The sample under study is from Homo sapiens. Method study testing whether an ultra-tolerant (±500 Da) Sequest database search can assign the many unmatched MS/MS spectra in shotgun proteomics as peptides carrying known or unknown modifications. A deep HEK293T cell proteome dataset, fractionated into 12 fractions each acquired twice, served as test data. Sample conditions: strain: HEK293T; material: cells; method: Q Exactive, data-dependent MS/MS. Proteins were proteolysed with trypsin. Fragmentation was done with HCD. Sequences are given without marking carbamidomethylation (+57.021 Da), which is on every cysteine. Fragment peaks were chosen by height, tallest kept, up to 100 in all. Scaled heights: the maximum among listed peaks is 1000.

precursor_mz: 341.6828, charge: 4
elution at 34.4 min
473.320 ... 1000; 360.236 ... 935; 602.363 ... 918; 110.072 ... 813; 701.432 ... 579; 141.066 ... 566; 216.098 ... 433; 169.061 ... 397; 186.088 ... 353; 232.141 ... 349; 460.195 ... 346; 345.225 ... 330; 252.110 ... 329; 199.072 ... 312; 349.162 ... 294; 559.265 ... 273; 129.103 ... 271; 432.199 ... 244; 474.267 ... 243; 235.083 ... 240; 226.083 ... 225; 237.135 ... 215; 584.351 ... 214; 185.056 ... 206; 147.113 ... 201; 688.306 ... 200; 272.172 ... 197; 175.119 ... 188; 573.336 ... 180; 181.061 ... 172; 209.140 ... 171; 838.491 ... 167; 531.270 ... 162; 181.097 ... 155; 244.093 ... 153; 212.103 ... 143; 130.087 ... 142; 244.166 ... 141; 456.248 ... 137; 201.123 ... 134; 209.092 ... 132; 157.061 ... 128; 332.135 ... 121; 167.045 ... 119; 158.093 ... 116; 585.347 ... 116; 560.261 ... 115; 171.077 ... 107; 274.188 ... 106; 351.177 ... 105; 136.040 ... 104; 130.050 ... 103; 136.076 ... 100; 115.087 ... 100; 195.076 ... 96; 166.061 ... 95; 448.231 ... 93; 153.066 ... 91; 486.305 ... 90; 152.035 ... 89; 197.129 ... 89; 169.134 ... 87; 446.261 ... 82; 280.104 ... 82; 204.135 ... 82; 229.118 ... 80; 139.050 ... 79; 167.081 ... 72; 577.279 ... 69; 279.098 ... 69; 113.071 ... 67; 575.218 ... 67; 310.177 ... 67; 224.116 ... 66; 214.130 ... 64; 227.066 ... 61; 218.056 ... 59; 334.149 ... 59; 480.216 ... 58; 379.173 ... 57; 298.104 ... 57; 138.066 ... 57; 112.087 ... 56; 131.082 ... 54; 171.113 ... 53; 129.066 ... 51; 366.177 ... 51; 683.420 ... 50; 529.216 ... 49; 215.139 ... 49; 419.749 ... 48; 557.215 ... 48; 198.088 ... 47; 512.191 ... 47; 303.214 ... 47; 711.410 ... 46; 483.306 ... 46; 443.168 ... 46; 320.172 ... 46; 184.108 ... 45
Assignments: 110.07 (immonium H), 112.09 (immonium R-NH3), 129.10 (y1-H2O+), 130.09 (y1-NH3+), 147.11 (y1+), 158.09 (a2+), 169.06 (b2-NH3+), 186.09 (b2+), 298.10 (b3-NH3+), 303.21 (y2+), 349.16 (int PNH), 351.18 (int NHV), 360.24 (y3+), 366.18 (int HVE), 419.75 (y7++), 448.23 (int PNHV), 473.32 (y4+), 584.35 (y5-H2O+), 602.36 (y5+), 683.42 (y6-H2O+), 701.43 (y6+), 838.49 (y7+)
Match: ANEPNHVELGRK
Estimated confidence: almost certain, 99%
Modified residues: none
Mass error: +1.2 ppm
Matched intensity: 40%
Protein's organism: Homo sapiens
Observed mass: 1362.702 Da
Order not fixed by the main ion series: A1-N2, E3-N5